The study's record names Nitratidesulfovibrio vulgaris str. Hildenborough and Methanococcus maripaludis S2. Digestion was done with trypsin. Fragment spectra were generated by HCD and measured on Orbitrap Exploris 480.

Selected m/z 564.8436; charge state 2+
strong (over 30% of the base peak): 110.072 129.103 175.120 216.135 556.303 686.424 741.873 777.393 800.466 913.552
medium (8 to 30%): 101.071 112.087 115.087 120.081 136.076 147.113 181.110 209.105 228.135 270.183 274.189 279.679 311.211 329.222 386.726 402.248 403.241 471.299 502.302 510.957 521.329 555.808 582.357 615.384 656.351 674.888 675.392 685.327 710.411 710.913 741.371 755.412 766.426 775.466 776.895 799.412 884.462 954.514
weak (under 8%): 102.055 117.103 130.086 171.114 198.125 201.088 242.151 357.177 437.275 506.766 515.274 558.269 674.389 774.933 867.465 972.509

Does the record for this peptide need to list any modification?
No modifications to list.

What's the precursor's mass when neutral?
The calculation (m/z − 1.00728) × 2 returns 1127.673 Da.

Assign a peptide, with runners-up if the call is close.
{"SKINAIVEVR": 0.99}

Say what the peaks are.
imm. E 102.055; imm. R-NH3 112.087; y1 175.120; b2-H2O 198.125; b2 216.135; y2 274.189; b3-H2O 311.211; b3 329.222; y4 502.302; y9++ 521.329; y5 615.384; y6 686.424; y7 800.466; y8 913.552

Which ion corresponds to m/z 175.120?
For m/z 175.120, the assignment is y1: the last residue (R), charge 1+.